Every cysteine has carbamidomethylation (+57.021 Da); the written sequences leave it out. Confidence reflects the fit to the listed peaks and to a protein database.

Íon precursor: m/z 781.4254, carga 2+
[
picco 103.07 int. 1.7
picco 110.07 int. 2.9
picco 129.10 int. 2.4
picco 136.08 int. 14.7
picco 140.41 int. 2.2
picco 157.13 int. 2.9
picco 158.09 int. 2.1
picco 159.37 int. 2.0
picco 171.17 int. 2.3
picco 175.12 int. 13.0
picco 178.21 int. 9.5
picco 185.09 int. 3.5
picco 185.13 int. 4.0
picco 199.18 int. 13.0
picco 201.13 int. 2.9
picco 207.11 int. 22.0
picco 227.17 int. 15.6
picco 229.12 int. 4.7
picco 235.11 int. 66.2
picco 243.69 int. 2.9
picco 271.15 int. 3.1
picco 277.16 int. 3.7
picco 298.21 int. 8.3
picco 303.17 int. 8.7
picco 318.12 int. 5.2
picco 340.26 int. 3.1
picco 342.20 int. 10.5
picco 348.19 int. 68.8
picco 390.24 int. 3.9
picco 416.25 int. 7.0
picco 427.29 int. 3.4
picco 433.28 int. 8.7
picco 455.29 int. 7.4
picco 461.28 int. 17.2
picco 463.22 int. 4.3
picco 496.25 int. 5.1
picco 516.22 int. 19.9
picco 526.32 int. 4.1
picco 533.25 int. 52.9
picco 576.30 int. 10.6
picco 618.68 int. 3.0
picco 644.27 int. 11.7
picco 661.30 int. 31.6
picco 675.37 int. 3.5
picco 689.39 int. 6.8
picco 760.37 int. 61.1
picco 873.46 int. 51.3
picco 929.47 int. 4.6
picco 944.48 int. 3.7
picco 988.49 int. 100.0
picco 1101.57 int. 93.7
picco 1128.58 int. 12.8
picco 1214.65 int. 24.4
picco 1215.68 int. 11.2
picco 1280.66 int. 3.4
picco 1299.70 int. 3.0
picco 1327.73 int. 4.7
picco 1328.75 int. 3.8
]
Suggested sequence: YALLLDIVQPTCR, 99%
Formula: C70H116N18O20S
Calculated monoisotopic mass: 1560.8334 Da
Mass error: +1.8 ppm
Cleavages seen: 9 of 12
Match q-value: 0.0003
Precursor neutral mass: 1560.836 Da
Residues whose order the peaks leave open: Y1-A2, P10-C12
Fragment annotation:
| m/z | ion |
|---|---|
| 136.08 | imm Y |
| 157.13 | int(AL-CO) |
| 158.09 | y1-NH3 |
| 175.12 | y1 |
| 185.13 | int(AL) |
| 199.18 | int(LL-CO) |
| 201.13 | int(LD-CO) |
| 207.11 | a2 |
| 227.17 | int(LL) |
| 229.12 | int(LD) |
| 235.11 | b2 |
| 298.21 | int(ALL) |
| 318.12 | y2-NH3 |
| 340.26 | int(LLL) |
| 342.20 | int(LLD) |
| 348.19 | b3 |
| 433.28 | a4 |
| 455.29 | int(LLLD) |
| 461.28 | b4 |
| 516.22 | y4-NH3 |
| 533.25 | y4 |
| 661.30 | y5 |
| 689.39 | b6 |
| 760.37 | y6 |
| 873.46 | y7 |
| 988.49 | y8 |
| 1101.57 | y9 |
| 1214.65 | y10 |
| 1327.73 | y11 |

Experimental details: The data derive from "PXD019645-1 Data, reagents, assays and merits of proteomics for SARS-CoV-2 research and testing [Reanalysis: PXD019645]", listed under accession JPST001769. Proteins were digested with trypsin. Data were collected on Orbitrap Fusion Lumos.